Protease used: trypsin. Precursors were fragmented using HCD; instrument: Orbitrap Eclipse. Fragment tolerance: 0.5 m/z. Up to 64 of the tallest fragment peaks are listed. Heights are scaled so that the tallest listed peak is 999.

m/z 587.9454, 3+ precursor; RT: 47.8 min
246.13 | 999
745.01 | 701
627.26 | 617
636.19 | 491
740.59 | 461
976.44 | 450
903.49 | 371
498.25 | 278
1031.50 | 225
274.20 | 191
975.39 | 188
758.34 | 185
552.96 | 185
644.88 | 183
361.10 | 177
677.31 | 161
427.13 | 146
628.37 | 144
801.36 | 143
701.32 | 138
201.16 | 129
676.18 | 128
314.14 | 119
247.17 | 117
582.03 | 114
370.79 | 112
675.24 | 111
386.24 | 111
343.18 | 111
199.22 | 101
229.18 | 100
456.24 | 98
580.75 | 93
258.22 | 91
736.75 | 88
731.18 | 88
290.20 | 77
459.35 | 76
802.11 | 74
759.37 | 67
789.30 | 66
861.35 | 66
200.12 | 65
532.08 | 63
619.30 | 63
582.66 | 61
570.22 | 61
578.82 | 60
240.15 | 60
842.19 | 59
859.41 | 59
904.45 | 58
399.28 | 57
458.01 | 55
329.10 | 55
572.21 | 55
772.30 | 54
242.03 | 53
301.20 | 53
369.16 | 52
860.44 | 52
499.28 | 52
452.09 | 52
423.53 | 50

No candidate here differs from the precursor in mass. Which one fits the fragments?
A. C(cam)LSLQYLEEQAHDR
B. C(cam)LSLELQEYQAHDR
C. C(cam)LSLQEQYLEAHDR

Answer: C (C(cam)LSLQEQYLEAHDR).

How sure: secure
Annotation: 246.13 a2 | 274.20 b2 | 290.20 y2 | 314.14 y5(2+) | 343.18 b3-18 | 361.10 b3 | 370.79 y6(2+) | 427.13 y3 | 456.24 b4-18 | 498.25 y4 | 499.28 y4+i | 580.75 y9(2+) | 582.03 precursor-18(3+) | 627.26 y5 | 628.37 y5+i | 644.88 y10(2+) | 701.32 y11(2+) | 731.18 b6 | 740.59 y6 | 745.01 y12(2+) | 801.36 y13(2+) | 859.41 b7 | 903.49 y7 | 904.45 y7+i | 1031.50 y8